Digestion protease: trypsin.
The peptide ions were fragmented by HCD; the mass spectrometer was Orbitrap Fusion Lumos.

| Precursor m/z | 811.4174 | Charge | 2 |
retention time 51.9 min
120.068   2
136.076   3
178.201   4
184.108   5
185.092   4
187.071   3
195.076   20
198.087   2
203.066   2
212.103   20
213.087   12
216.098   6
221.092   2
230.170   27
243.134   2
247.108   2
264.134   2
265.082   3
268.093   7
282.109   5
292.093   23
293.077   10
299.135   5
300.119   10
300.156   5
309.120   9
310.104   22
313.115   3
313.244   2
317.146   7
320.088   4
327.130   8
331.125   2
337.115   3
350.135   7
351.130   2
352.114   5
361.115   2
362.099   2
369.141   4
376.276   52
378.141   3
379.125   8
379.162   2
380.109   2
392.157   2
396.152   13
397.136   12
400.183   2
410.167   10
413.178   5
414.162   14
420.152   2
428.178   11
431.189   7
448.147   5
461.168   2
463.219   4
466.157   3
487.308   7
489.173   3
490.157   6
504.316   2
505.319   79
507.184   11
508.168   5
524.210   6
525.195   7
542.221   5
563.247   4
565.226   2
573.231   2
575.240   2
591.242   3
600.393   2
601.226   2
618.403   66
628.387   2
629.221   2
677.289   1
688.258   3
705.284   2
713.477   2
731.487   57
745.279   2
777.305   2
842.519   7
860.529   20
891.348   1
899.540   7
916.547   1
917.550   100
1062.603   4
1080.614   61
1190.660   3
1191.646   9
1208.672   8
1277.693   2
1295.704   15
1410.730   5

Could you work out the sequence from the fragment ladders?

For precursor m/z 811.4174 and charge 2+: neutral mass 1620.820 Da.

y ladder as read from the C-terminus, with water plus a proton (19.018) as the base:
y1 376.276: +357.258 = K(+229.16)
y2 505.319: +129.043 = E
y3 618.403: +113.084 = L/I
y4 731.487: +113.084 = L/I
y5 860.529: +129.042 = E
y6 917.550: +57.021 = G
y7 1080.614: +163.064 = Y
y8 1208.672: +128.058 = Q
y9 1295.704: +87.032 = S
y10 1410.730: +115.026 = D
Subtract the last y ion from the whole peptide (MH+): 211.10 = a gap that fits N + P (order open)

b ions: N-terminus first, starting mass one proton (1.007):
b2 212.103: +211.096 = a gap that fits N + P (order open)
b3 327.130: +115.027 = D
b4 414.162: +87.032 = S
b5 542.221: +128.059 = Q
b6 705.284: +163.063 = Y
b(n) 891.348: +186.064 = a gap that fits W, or A + D, or E + G (order open)

What the steps support is [211.096 Da]DSQYGELLEK(+229.16); they leave the rest open. L = Leu or Ile.

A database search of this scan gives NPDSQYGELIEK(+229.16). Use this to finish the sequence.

NP accounts for the 211.096 gap (calc. 211.096).
The peptide's calculated mass is 1620.820 Da.

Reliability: firm
Peak annotations:
  376.276 y1
  505.319 y2
  618.403 y3
  731.487 y4
  860.529 y5
  917.550 y6
  1080.614 y7
  1208.672 y8
  1295.704 y9
  1410.730 y10
  212.103 b2
  327.130 b3
  414.162 b4
  542.221 b5
  705.284 b6
  891.348 b8
  487.308 y2-H2O
  600.393 y3-H2O
  713.477 y4-H2O
  842.519 y5-H2O
  899.540 y6-H2O
  1062.603 y7-H2O
  1190.660 y8-H2O
  1191.646 y8-NH3
  1277.693 y9-H2O
  195.076 b2-NH3
  309.120 b3-H2O
  310.104 b3-NH3
  396.152 b4-H2O
  397.136 b4-NH3
  524.210 b5-H2O
  525.195 b5-NH3
  688.258 b6-NH3
  745.279 b7-NH3
  184.108 a2
  299.135 a3
  677.289 a6
  185.092 internal-PD-CO
  187.071 internal-GE
  198.087 internal-SQ-H2O
  203.066 internal-DS
  213.087 internal-PD
  216.098 internal-SQ
  221.092 internal-YG
  243.134 internal-EL
  282.109 internal-PDS-H2O
  300.119 internal-PDS
  300.156 internal-GEL
  313.115 internal-DSQ-H2O
  331.125 internal-DSQ
  350.135 internal-YGE
  379.162 internal-SQY
  428.178 internal-PDSQ
  463.219 internal-YGEL
  591.242 internal-PDSQY
  136.076 Imm-Y
  230.170 cleaved tag